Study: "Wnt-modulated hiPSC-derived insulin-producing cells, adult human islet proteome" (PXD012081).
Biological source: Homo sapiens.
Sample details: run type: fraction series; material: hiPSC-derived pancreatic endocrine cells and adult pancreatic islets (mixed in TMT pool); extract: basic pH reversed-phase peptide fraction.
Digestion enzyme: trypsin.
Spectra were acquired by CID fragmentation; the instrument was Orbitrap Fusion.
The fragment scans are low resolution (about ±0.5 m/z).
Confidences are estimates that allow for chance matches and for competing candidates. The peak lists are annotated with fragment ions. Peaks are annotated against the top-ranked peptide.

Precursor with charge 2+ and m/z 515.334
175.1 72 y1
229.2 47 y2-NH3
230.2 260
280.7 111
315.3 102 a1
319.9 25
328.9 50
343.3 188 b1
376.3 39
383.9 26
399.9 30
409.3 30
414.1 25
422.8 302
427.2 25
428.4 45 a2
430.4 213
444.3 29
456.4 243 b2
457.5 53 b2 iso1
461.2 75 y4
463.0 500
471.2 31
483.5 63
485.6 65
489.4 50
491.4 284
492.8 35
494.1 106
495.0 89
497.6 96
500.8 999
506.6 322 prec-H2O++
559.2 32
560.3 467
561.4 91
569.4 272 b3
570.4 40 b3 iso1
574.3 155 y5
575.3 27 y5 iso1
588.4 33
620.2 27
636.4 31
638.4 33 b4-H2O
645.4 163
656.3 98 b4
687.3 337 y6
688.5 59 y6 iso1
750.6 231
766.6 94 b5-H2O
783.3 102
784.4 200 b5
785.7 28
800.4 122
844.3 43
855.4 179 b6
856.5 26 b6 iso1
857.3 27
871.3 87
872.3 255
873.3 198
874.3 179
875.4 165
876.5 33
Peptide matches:
- (tmt)-LLISQAR: 90%
- (tmt)-ILLSQAR: 5%
Mods: a TMT 6/10/11-plex tag on the N-terminus; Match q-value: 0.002; Measured neutral mass: 1028.653 Da